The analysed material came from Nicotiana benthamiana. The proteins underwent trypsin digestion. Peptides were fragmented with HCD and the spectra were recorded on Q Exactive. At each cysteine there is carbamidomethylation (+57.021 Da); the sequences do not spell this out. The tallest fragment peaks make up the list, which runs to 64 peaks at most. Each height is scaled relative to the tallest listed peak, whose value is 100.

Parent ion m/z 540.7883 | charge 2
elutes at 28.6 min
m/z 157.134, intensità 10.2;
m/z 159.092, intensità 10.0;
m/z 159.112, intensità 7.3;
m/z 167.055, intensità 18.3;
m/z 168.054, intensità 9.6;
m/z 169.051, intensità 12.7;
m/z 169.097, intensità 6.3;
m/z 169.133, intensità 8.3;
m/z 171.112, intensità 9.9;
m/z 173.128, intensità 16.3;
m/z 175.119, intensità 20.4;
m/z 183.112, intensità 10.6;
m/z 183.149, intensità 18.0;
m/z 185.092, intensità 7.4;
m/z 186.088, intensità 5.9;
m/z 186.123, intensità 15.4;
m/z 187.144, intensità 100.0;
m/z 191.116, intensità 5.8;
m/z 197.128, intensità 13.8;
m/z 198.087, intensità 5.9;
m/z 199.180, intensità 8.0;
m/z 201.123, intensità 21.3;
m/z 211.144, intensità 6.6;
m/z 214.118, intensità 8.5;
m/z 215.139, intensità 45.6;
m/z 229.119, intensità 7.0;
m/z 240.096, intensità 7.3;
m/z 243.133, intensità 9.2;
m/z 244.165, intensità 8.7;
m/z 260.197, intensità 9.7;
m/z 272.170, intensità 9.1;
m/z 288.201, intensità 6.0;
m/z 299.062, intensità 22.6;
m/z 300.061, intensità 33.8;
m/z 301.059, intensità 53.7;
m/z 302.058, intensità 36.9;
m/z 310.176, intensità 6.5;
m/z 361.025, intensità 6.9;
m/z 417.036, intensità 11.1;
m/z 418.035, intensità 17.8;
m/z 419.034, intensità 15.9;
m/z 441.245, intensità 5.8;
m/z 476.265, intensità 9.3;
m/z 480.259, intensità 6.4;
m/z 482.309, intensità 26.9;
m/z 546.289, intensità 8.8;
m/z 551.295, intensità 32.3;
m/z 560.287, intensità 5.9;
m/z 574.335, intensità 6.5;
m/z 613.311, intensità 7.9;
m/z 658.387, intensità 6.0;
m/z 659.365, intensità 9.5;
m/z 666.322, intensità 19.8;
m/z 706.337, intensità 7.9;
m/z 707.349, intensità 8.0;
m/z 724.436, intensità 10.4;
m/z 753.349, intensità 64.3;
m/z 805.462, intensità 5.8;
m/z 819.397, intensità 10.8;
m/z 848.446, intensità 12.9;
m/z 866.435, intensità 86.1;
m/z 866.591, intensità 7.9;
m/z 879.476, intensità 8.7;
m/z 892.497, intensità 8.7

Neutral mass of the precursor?
1079.562 Da, which is the difference m/z − 1.00728 multiplied by 2.

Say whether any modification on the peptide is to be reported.
No, there is none to report.

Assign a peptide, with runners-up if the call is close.
TLLSDAGFTR 99%

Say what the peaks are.
175.119 is y1, 480.259 is y4, 551.295 is y5, 666.322 is y6, 753.349 is y7, 866.435 is y8, 215.139 is b2, 197.128 is b2-H2O, 187.144 is a2